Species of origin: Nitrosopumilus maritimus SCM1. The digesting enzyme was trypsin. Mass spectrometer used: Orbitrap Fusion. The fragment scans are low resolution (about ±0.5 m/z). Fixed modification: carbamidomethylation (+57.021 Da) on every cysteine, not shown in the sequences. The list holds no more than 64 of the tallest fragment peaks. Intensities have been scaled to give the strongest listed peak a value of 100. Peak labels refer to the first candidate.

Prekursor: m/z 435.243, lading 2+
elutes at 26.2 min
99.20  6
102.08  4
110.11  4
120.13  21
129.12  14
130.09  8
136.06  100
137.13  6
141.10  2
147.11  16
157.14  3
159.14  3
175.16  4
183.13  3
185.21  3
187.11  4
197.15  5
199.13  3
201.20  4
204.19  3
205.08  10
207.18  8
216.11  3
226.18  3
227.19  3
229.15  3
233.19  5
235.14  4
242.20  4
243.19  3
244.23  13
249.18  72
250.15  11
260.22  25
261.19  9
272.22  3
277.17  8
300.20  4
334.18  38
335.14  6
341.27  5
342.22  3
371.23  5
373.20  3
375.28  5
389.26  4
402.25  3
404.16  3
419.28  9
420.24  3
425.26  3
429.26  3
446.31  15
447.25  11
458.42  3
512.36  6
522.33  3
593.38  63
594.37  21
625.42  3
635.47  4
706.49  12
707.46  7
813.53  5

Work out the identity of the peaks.
147.11 [y1]; 260.22 [y2]; 389.26 [y3]; 446.31 [y4]; 593.38 [y5]; 706.49 [y6]; 277.17 [b2]; 129.12 [y1-H2O]; 242.20 [y2-H2O]; 371.23 [y3-H2O]; 429.26 [y4-NH3]; 249.18 [a2]; 120.13 [Imm-F]; 594.37 [y5 M+1]; 707.46 [y6 M+1]

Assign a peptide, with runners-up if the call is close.
YIFGEIK [0.99]

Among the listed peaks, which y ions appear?
y1, y2, y3, y4, y5 and y6.

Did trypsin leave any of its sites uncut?
None.

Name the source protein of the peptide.
Oxidoreductase domain protein (Nmar_0171, A9A1U6), residues 157 to 163.